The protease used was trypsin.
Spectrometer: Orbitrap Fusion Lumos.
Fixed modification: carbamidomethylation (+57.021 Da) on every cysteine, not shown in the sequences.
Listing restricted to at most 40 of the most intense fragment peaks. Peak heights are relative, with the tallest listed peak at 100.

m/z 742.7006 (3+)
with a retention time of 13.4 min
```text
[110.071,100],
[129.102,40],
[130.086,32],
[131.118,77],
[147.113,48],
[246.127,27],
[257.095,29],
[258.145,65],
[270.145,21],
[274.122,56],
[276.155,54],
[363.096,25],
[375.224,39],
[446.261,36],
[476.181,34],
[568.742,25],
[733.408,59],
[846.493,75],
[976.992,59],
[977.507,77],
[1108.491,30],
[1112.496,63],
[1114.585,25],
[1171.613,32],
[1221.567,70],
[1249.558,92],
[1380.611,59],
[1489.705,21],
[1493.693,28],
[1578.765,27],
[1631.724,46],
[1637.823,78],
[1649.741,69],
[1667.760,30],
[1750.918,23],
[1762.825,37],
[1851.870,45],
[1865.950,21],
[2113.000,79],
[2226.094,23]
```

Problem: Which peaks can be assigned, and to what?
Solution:
y_1 147.113
y_2 276.155
y_3 375.224
y_4 446.261
y_7 733.408
y_8 846.493
y_10 1114.585
y_11 1171.613
y_15 1637.823
y_16 1750.918
y_17 1865.950
y_18^2 976.992
y_19 2113.000
b_2 274.122
b_4 476.181
b_10 1112.496
b_11 1249.558
b_12 1380.611
b_13 1493.693
b_15 1667.760
b_17 1851.870
y_1-H2O 129.102
y_1-NH3 130.086
y_2-H2O 258.145
b_15-H2O 1649.741
b_16-H2O 1762.825
a_2 246.127
a_11 1221.567
precursor 2226.094
int(CSD) 363.096
imm. H 110.071

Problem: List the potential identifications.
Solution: LCSDIHDTLGHMLSSLAVEK
Chance of being right: 0.99

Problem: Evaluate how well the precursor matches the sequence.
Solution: Taking 742.7013 as the calculated m/z, the error equals -0.9 ppm.

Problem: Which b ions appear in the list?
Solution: b2, b4, b10, b11, b12, b13, b15 and b17.